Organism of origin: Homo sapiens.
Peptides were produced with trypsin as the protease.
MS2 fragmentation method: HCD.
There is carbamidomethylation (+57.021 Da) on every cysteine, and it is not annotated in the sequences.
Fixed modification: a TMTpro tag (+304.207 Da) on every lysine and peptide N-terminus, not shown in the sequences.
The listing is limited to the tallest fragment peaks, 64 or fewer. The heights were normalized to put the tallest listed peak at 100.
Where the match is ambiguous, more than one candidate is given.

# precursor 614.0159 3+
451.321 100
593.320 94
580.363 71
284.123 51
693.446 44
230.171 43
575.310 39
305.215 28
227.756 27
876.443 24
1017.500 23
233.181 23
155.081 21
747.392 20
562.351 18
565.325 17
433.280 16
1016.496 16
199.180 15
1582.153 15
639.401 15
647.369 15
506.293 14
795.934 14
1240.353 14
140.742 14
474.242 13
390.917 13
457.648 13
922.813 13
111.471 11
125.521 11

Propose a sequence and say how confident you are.
NSSPGEASLLEK
Confidence: very high, 99%
Close rivals: n/a

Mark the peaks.
PG internal 155.081, PGE internal 284.123, tag ion 305.215, y1+ 451.321, b2+ 506.293, y2-H2O+ 562.351, a3+ 565.325, b3-H2O+ 575.310, y2+ 580.363, b3+ 593.320, y3+ 693.446, b5+ 747.392, b6+ 876.443, b8-H2O+ 1016.496

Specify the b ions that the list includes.
b2, b3, b5 and b6.

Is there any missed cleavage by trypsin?
Zero missed sites.